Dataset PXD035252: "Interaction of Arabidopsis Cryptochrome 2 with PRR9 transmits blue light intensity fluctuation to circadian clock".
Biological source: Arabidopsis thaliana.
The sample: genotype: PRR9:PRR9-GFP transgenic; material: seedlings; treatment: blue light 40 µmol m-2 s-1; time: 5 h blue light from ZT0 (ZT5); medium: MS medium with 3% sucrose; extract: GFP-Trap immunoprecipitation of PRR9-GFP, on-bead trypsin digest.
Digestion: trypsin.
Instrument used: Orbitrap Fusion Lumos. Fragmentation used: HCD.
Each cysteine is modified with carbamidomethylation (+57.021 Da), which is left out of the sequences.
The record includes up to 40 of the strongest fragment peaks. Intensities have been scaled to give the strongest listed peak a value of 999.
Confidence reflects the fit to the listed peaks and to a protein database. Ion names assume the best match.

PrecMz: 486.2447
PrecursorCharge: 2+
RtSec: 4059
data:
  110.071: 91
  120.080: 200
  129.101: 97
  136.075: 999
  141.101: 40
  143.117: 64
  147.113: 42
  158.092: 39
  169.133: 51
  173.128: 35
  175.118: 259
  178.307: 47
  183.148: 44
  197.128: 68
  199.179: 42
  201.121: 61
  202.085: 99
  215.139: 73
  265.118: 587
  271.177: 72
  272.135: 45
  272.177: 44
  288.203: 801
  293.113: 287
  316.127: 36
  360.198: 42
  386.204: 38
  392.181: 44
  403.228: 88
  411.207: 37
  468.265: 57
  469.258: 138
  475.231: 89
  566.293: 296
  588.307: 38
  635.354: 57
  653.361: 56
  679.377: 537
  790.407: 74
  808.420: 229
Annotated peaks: 175.12 [y1]; 288.20 [y2]; 403.23 [y3]; 566.29 [y4]; 679.38 [y5]; 808.42 [y6]; 293.11 [b2]; 158.09 [y1-17]; 271.18 [y2-17]; 386.20 [y3-17]; 790.41 [y6-18]; 265.12 [a2]; 392.18 [int IYD]; 136.08 [Y immonium]
Assignment: YEIYDLR, 0.99
PTMs: none | Calculated mass: 970.4760 Da | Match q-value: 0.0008